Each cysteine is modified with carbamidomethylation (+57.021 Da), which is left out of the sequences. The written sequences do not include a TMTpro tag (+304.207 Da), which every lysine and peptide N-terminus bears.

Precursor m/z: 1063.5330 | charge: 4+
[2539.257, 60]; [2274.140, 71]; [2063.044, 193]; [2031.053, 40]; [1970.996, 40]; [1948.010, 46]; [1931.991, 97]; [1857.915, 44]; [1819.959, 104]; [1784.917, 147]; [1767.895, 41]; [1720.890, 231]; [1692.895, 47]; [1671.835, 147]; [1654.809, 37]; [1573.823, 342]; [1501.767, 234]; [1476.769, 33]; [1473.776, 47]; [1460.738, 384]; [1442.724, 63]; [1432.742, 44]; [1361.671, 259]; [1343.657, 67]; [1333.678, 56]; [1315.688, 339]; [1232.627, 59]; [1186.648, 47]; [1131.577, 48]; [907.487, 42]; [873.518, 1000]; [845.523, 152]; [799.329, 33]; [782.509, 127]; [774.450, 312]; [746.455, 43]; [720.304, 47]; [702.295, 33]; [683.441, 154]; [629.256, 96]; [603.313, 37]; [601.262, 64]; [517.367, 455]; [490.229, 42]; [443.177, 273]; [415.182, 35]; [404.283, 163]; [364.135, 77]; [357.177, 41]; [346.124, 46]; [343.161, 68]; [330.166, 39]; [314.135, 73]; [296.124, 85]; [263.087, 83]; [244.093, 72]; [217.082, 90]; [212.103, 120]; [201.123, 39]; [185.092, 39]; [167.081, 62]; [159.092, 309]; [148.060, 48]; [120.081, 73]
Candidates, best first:
#1 VLPCVPSEEWPNPPTLQEAGLSHTEVLFVQDLTDE | 90%
Calculated mass: 4250.1054 Da | Error: -0.6 ppm | Explained intensity: 60% | Bond coverage: 12 of 34 | Residues whose order the peaks leave open: P3-C4, P6-E8, P11-N12, P13-V29, Q30-L32
Assigned peaks:
- 148.06: y1
- 263.09: y2
- 364.14: y3
- 720.30: y6
- 2539.26: y23
- 404.28: b1
- 517.37: b2
- 774.45: b4
- 873.52: b5
- 1186.65: b8
- 1315.69: b9
- 1501.77: b10
- 346.12: y3-H2O
- 702.30: y6-H2O
- 746.46: a4
- 845.52: a5
- 1473.78: a10
- 167.08: internal-PS-H2O
- 185.09: internal-PS
- 201.12: internal-LS
- 212.10: internal-PN
- 217.08: internal-SE
- 244.09: internal-QD
- 296.12: internal-PSE-H2O
- 314.14: internal-PSE
- 330.17: internal-TEV
- 343.16: internal-VQD
- 357.18: internal-QDL
- 443.18: internal-PSEE
- 490.23: internal-FVQD
- 629.26: internal-PSEEW
- 120.08: immonium F
- 159.09: immonium W

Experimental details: The sample analysed here came from Rattus norvegicus. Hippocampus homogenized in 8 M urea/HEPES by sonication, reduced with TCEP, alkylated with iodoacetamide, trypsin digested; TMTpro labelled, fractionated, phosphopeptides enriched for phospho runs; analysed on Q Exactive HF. Peptides were generated by digestion with trypsin. MS used: Q Exactive HF.